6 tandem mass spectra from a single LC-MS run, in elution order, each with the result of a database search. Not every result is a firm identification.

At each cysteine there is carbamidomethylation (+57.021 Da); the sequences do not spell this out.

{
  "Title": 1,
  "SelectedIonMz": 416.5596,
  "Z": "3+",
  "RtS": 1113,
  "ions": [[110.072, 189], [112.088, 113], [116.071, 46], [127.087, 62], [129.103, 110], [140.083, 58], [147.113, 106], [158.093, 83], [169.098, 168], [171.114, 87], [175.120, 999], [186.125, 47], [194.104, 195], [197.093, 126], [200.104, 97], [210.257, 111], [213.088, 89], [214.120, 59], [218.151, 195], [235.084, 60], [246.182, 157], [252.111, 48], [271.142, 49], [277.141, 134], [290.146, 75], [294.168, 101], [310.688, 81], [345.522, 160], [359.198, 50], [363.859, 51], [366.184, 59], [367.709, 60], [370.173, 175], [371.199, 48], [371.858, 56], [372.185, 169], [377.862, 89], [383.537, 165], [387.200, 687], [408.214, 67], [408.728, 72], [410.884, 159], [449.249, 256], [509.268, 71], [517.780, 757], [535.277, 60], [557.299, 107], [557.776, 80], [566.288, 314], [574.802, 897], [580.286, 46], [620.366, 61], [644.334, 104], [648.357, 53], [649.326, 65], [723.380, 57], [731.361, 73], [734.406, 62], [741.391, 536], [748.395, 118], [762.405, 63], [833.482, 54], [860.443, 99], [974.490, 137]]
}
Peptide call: VNHRPSGIPDR
Confidence: more likely than not, 75%
Other candidates: another sequence or form [less likely, 25%]
Ions assigned: 110.072 (imm. H) | 112.088 (imm. R-NH3) | 158.093 (y1-NH3) | 171.114 (internal GI) | 175.120 (y1) | 186.125 (a2) | 194.104 (y3++) | 197.093 (b2-NH3) | 213.088 (internal PD) | 214.120 (b2) | 252.111 (internal NH) | 290.146 (y2) | 294.168 (internal HR) | 345.522 (y9+++) | 366.184 (b7-NH3++) | 370.173 (y3-NH3) | 371.199 (y7++) | 383.537 (y10+++) | 387.200 (y3) | 408.214 (internal NHR) | 410.884 (parent-NH3+++) | 449.249 (y8++) | 509.268 (y9-NH3++) | 517.780 (y9++) | 566.288 (y10-NH3++) | 574.802 (y10++) | 644.334 (y6) | 723.380 (y7-H2O) | 731.361 (b7-NH3) | 741.391 (y7) | 748.395 (b7)

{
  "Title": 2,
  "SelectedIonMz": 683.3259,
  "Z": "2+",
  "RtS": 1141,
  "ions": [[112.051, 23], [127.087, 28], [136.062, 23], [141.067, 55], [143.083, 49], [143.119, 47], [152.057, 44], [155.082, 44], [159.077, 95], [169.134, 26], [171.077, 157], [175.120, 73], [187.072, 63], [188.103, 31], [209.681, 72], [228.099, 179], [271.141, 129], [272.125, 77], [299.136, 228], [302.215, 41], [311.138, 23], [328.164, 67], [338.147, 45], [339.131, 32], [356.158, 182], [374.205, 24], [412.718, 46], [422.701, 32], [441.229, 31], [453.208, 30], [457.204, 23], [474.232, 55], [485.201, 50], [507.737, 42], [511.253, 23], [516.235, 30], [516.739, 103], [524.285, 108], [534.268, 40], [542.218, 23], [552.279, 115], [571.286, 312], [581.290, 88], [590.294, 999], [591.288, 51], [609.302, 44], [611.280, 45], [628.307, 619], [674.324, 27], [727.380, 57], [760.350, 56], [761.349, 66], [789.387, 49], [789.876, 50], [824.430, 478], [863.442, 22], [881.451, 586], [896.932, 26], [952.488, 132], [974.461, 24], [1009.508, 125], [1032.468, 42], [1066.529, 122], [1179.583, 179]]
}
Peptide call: GEP(+15.99)GGAGPVGPP(+15.99)GER
Confidence: more likely than not, 75%
Other candidates: another sequence or form [less likely, 25%]
Ions assigned: 127.087 (internal GP-CO) | 143.083 (internal P(+15.99)G-CO) | 155.082 (internal GP) | 159.077 (a2) | 171.077 (internal P(+15.99)G) | 175.120 (y1) | 187.072 (b2) | 228.099 (internal P(+15.99)GG) | 272.125 (a3) | 299.136 (internal P(+15.99)GGA) | 339.131 (b4-H2O) | 356.158 (internal P(+15.99)GGAG) | 412.718 (y8++) | 441.229 (y9++) | 453.208 (internal P(+15.99)GGAGP) | 457.204 (y4-NH3) | 474.232 (y4) | 485.201 (b6) | 542.218 (b7) | 571.286 (y5) | 581.290 (y13-H2O++) | 590.294 (y13++) | 611.280 (y6-NH3) | 628.307 (y6) | 674.324 (parent-H2O++) | 727.380 (y7) | 824.430 (y8) | 863.442 (y9-H2O) | 881.451 (y9) | 952.488 (y10) | 1009.508 (y11) | 1066.529 (y12) | 1179.583 (y13)

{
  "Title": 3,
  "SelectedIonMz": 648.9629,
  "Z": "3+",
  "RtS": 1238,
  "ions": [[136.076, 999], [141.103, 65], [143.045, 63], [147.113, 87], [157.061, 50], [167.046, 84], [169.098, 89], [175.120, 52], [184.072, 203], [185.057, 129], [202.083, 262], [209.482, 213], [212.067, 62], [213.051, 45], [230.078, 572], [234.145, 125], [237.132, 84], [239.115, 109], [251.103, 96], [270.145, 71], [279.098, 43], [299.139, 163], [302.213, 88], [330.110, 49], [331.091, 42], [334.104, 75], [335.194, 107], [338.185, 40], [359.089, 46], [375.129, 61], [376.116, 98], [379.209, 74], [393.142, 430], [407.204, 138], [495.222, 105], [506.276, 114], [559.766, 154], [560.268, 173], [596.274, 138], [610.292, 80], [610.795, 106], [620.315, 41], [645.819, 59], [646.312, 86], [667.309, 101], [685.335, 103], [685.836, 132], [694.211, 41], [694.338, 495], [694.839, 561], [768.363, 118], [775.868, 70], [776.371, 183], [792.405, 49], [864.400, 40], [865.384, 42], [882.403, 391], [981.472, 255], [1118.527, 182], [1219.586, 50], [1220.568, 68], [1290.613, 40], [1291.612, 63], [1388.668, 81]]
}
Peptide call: NDYYPATHVNTATCTSK with an M+2 precursor
Confidence: almost certain, 99%
Modifications: only the fixed ones | Elemental formula: C82H123N23O30S
Ions assigned: 136.076 (imm. Y) | 141.103 (internal PA-CO) | 147.113 (y1) | 169.098 (internal PA) | 202.083 (a2) | 212.067 (b2-H2O) | 213.051 (b2-NH3) | 230.078 (b2) | 234.145 (y2) | 239.115 (y4-H2O++) | 251.103 (internal DY-CO) | 270.145 (internal PAT) | 279.098 (internal DY) | 335.194 (y3) | 338.185 (internal THV) | 375.129 (b3-H2O) | 376.116 (b3-NH3) | 393.142 (b3) | 407.204 (internal PATH) | 495.222 (y4) | 506.276 (internal PATHV) | 559.766 (y10++) | 560.268 (y10++ isotope) | 596.274 (y5) | 610.292 (y11++) | 610.795 (y11++ isotope) | 620.315 (internal PATHVN) | 645.819 (y12++) | 667.309 (y6) | 685.335 (y13-H2O++) | 685.836 (y13-H2O++ isotope) | 694.338 (y13++) | 694.839 (y13++ isotope) | 768.363 (y7) | 775.868 (y14++) | 776.371 (y14++ isotope) | 864.400 (y8-H2O) | 865.384 (y8-NH3) | 882.403 (y8) | 981.472 (y9) | 1118.527 (y10) | 1219.586 (y11) | 1290.613 (y12) | 1291.612 (y12 isotope)

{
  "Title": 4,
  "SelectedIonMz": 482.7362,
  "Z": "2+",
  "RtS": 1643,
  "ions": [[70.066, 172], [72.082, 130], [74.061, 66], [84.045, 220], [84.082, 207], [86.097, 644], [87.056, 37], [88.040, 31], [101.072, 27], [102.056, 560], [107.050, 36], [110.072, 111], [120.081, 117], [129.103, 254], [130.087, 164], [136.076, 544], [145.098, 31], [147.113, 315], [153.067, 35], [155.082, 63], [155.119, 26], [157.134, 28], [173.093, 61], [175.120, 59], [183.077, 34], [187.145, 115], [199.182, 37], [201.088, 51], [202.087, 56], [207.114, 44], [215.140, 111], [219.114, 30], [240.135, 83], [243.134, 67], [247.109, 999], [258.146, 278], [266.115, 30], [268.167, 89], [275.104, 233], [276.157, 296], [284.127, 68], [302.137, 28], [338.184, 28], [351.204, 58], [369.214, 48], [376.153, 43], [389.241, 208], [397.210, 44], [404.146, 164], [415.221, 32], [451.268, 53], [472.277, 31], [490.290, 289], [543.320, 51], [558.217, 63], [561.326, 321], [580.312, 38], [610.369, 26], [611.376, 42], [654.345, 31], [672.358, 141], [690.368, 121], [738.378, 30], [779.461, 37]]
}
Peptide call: EYE(-18.01)ATLEK
Confidence: about even, 50%
Other candidates: E(-18.01)YEATLEK [less likely, 35%]
Ions assigned, assuming the first: 74.061 (imm. T) | 84.045 (imm. E-H2O) | 84.082 (imm. K-NH3) | 86.097 (imm. L/I) | 102.056 (a1) | 129.103 (y1-H2O) | 130.087 (y1-NH3) | 136.076 (imm. Y) | 145.098 (internal AT-CO) | 147.113 (y1) | 155.082 (internal E(-18.01)A-CO) | 173.093 (internal AT) | 183.077 (internal E(-18.01)A) | 187.145 (internal TL-CO) | 215.140 (internal TL) | 243.134 (internal LE) | 258.146 (y2-H2O) | 266.115 (internal E(-18.01)AT-H2O) | 275.104 (b2-H2O) | 276.157 (y2) | 284.127 (internal E(-18.01)AT) | 376.153 (a3) | 389.241 (y3) | 397.210 (internal E(-18.01)ATL) | 404.146 (b3) | 415.221 (internal ATLE) | 472.277 (y4-H2O) | 490.290 (y4) | 543.320 (y5-H2O) | 558.217 (b5-H2O) | 561.326 (y5) | 654.345 (y6-H2O) | 672.358 (y6)

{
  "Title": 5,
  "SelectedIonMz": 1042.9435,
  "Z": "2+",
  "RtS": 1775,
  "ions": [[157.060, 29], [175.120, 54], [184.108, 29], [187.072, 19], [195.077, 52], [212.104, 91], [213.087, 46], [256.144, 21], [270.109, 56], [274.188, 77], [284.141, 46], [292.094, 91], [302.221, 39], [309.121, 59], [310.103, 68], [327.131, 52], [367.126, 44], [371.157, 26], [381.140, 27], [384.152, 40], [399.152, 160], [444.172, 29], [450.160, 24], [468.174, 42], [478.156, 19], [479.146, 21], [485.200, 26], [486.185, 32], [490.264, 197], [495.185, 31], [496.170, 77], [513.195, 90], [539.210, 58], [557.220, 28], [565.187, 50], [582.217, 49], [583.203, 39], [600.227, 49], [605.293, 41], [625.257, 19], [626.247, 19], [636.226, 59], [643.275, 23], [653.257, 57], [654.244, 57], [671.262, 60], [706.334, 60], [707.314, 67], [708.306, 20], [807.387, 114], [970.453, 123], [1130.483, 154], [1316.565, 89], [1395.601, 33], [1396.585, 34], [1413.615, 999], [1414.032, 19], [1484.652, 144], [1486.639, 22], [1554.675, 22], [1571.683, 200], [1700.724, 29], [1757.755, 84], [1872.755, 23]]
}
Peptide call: NPDGESAPWCYTTDSEVR with an M+1 precursor
Confidence: almost certain, 99%
Modifications: only the fixed ones | Elemental formula: C87H126N24O34S
Ions assigned: 175.120 (y1) | 184.108 (a2) | 187.072 (internal GE) | 195.077 (b2-NH3) | 212.104 (b2) | 213.087 (internal PD) | 256.144 (internal PW-CO) | 270.109 (internal PDG) | 274.188 (y2) | 284.141 (internal PW) | 309.121 (b3-H2O) | 310.103 (b3-NH3) | 327.131 (b3) | 367.126 (b4-NH3) | 384.152 (b4) | 399.152 (internal PDGE) | 444.172 (internal PWC) | 485.200 (a5) | 486.185 (internal PDGES) | 490.264 (y4) | 495.185 (b5-H2O) | 496.170 (b5-NH3) | 513.195 (b5) | 557.220 (internal PDGESA) | 582.217 (b6-H2O) | 583.203 (b6-NH3) | 600.227 (b6) | 605.293 (y5) | 643.275 (a7) | 653.257 (b7-H2O) | 654.244 (b7-NH3) | 671.262 (b7) | 706.334 (y6) | 707.314 (y11++) | 807.387 (y7) | 970.453 (y8) | 1130.483 (y9) | 1316.565 (y10) | 1395.601 (y11-H2O) | 1396.585 (y11-NH3) | 1413.615 (y11) | 1484.652 (y12) | 1554.675 (y13-NH3) | 1571.683 (y13) | 1700.724 (y14) | 1757.755 (y15) | 1872.755 (y16)

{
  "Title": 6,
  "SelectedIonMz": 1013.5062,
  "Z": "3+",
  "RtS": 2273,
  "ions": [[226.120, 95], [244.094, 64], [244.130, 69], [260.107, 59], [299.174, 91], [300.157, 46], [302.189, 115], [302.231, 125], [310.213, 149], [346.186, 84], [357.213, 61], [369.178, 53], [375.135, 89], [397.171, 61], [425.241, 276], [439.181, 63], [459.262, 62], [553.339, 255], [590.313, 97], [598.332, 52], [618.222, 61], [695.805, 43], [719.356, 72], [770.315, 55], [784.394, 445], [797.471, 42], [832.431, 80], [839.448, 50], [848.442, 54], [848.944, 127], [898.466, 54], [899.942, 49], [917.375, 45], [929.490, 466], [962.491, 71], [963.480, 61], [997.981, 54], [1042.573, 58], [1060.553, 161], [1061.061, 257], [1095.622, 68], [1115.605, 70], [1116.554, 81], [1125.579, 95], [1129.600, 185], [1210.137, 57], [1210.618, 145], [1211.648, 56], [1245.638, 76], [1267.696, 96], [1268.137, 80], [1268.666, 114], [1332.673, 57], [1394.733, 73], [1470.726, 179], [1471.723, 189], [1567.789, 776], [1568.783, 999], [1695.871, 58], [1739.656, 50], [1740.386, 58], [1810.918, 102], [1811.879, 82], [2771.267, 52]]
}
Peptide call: GMADQDGLEPVIDKPPEDSLPLEMLGNR with an M+2 precursor
Confidence: highly likely, 90%
Modifications: none | Elemental formula: C129H210N34O46S2
Ions assigned: 244.094 (internal DQ) | 244.130 (internal DK) | 260.107 (b3) | 300.157 (internal GLE) | 310.213 (internal PVI) | 346.186 (y3) | 357.213 (internal IDK) | 375.135 (b4) | 425.241 (internal PVID) | 439.181 (internal PPED) | 459.262 (y4) | 553.339 (internal PVIDK) | 590.313 (y5) | 618.222 (b6) | 719.356 (y6) | 770.315 (b8-H2O) | 784.394 (y14++) | 832.431 (y7) | 839.448 (y15-H2O++) | 848.442 (y15++) | 848.944 (y15++ isotope) | 917.375 (b9) | 929.490 (y8) | 962.491 (y17++) | 1042.573 (y9) | 1060.553 (y19++) | 1061.061 (y19++ isotope) | 1116.554 (y20-NH3++) | 1129.600 (y10) | 1210.137 (y22++) | 1470.726 (y13) | 1471.723 (y13 isotope) | 1567.789 (y14) | 1568.783 (y14 isotope) | 1695.871 (y15) | 1810.918 (y16)

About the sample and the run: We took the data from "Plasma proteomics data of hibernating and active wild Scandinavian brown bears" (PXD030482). Biological source: Ursus arctos arctos. Digested with trypsin. The measurements used Q Exactive HF as the mass spectrometer and HCD for fragmentation.